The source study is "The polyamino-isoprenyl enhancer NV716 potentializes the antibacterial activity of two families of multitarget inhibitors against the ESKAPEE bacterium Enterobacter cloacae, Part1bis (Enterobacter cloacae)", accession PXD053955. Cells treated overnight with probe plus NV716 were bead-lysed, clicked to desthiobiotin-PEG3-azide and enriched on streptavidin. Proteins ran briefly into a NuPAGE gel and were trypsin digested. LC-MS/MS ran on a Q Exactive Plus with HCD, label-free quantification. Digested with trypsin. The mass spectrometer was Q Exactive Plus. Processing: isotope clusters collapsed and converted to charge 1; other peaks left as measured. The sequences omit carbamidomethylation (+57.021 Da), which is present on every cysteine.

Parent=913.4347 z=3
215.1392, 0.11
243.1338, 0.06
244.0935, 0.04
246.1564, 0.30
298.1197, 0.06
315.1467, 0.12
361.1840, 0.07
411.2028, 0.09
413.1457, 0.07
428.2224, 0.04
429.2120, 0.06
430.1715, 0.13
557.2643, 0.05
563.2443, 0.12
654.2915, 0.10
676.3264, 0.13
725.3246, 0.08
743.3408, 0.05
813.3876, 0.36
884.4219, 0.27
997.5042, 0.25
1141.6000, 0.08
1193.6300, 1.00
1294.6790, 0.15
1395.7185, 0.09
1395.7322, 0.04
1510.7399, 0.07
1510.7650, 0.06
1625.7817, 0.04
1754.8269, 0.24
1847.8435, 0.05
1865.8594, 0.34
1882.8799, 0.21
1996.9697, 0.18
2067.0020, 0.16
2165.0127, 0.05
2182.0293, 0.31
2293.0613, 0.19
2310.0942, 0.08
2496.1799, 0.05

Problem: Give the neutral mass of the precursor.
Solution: A neutral mass of 2737.282 Da follows from (m/z − 1.00728) × 3.

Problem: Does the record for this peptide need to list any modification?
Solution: The answer is no.

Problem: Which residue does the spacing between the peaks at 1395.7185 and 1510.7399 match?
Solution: Delta = 115.0214; match: aspartate (D) (residue mass 115.0269).

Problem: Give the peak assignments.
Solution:
215.1392 → a2
243.1338 → b2
244.0935 → int QD
246.1564 → y2
315.1467 → int WQ
361.1840 → y3
411.2028 → b3-18
429.2120 → b3
430.1715 → int WQD
563.2443 → y5
654.2915 → b5-18
676.3264 → y6
725.3246 → b6-18
743.3408 → b6
813.3876 → y7
884.4219 → y8
997.5042 → y9
1193.6300 → y11
1294.6790 → y12
1395.7185 → y13
1510.7399 → y14
1625.7817 → y15
1754.8269 → y16
1865.8594 → y17-17
1882.8799 → y17
2067.0020 → y19
2165.0127 → y20-17
2182.0293 → y20
2293.0613 → y21-17
2310.0942 → y21
2496.1799 → y22

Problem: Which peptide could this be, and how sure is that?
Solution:
#1 ELWQDALQEDDTTPVLAHLSDDAR | secure